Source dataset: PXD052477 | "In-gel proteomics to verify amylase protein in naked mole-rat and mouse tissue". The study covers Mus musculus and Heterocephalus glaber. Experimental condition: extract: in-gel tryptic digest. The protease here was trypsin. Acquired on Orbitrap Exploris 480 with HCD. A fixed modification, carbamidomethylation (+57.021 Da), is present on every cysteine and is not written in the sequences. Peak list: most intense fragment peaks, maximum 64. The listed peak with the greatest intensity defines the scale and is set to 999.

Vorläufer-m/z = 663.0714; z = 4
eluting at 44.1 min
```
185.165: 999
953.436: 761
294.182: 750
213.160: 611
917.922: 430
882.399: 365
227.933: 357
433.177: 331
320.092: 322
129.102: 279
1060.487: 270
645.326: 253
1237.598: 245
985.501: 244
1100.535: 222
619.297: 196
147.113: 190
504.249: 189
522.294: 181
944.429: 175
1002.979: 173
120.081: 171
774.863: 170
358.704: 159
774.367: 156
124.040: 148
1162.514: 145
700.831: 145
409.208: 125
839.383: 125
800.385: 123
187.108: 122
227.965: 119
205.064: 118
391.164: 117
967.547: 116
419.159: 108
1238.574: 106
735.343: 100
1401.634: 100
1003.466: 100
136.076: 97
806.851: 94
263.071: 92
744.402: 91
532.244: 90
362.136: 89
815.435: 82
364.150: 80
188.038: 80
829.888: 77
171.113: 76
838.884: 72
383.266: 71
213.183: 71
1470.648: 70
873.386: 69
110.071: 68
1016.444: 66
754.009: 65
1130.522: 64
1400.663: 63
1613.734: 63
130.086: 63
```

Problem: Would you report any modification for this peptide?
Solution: Yes. Reportable: oxidation on M5.

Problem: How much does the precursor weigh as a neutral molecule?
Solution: Applying (m/z − 1.00728) × 4 yields 2648.256 Da.

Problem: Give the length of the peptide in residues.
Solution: Peptide length = 23 residues.

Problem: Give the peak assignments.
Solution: 110.071 Imm-H; 120.081 Imm-F; 129.102 y(1)-H2O; 130.086 y(1)-NH3; 136.076 Imm-Y; 147.113 y(1); 171.113 int IG; 185.165 a(2); 205.064 int GM[Oxidation]; 213.160 b(2); 263.071 int M[Oxidation]D; 294.182 y(2); 320.092 int GM[Oxidation]D; 364.150 int SEF; 383.266 b(4); 409.208 y(3); 419.159 int GM[Oxidation]DV; 433.177 int IGM[Oxidation]D; 522.294 y(4); 619.297 y(10)++; 645.326 b(6); 700.831 y(11)++; 744.402 b(7); 774.367 y(12)++; 774.863 y(12)++ iso1; 800.385 y(6); 815.435 b(8); 829.888 y(13)-H2O++; 838.884 y(13)++; 839.383 y(13)++ iso1; 873.386 y(14)-H2O++; 882.399 y(14)++; 917.922 y(15)++; 944.429 y(16)-H2O++; 953.436 y(16)++; 985.501 y(8); 1002.979 y(17)++; 1060.487 y(18)++; 1100.535 y(9); 1130.522 y(20)-CH4SO++; 1162.514 y(20)++; 1237.598 y(10); 1400.663 y(11)

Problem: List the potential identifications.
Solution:
1) IVIGM[Oxidation]DVAASEFYHDGKYDLDFK - 99%